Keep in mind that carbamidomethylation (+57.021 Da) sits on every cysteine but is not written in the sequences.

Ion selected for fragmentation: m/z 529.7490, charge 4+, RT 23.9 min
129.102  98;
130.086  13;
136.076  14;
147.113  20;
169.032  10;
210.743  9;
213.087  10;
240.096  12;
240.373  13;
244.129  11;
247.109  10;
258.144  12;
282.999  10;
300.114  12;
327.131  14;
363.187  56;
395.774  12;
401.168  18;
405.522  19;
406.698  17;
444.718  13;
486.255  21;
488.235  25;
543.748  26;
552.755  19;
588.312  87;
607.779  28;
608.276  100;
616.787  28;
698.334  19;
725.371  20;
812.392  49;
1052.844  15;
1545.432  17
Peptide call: IKDEPDNAQEYSHGQQQK isolated at M+1
Probability: 90%
PTMs: none | Theoretical neutral mass: 2113.9665 Da | Bonds covered: 9 of 17 | Protein match: Zinc finger MYM-type protein 4 (ZMYM4, Q5VZL5) | Location: 272-289
Peak labels:
129.102 → y1-H2O
130.086 → y1-NH3
136.076 → immonium Y
147.113 → y1
213.087 → internal PD
244.129 → internal KD
258.144 → y2-NH3
327.131 → internal PDN
363.187 → y6++
406.698 → b7++
486.255 → b4
488.235 → y8++
543.748 → y9-H2O++
552.755 → y9++
588.312 → y5
607.779 → y10-H2O++
608.276 → y10-NH3++
616.787 → y10++
698.334 → b6
725.371 → y6

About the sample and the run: Organism: Homo sapiens. The protease used was trypsin. Fragmented using HCD.